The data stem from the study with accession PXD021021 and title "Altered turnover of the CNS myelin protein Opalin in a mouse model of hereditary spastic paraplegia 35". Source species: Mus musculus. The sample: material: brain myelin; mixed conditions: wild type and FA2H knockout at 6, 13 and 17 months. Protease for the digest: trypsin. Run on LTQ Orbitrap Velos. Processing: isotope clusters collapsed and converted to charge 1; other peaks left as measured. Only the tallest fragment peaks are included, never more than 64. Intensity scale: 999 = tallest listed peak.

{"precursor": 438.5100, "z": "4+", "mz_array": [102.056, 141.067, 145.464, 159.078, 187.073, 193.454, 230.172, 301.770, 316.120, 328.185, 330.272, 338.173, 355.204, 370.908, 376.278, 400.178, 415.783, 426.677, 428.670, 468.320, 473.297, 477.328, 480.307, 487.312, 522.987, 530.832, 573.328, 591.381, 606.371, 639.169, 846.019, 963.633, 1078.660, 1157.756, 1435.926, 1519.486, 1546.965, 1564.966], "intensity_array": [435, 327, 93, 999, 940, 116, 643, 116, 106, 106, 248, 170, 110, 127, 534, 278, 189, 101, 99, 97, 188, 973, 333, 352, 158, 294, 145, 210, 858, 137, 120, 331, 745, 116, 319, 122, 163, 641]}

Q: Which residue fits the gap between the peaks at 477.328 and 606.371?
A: The difference is 129.043, which corresponds to glutamate (E), residue mass 129.043.

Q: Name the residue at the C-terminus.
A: The residue is lysine (K).

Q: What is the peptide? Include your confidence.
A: GEEK[+229.1629]DK[+229.1629]ETK[+229.1629], 99%

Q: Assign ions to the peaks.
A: 376.278 -> y1; 477.328 -> y2; 606.371 -> y3; 963.633 -> y4; 1078.660 -> y5; 1435.926 -> y6; 1564.966 -> y7; 187.073 -> b2; 316.120 -> b3; 530.832 -> y5-H2O^2; 1546.965 -> y7-H2O; 328.185 -> b4-H2O^2; 159.078 -> a2; 473.297 -> int(K[+229.1629]D); 487.312 -> int(EK[+229.1629]); 102.056 -> immonium E; 230.172 -> whole tag

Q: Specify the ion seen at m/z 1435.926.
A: For m/z 1435.926, the assignment is y6: the last 6 residues (KDKETK), charge 1+.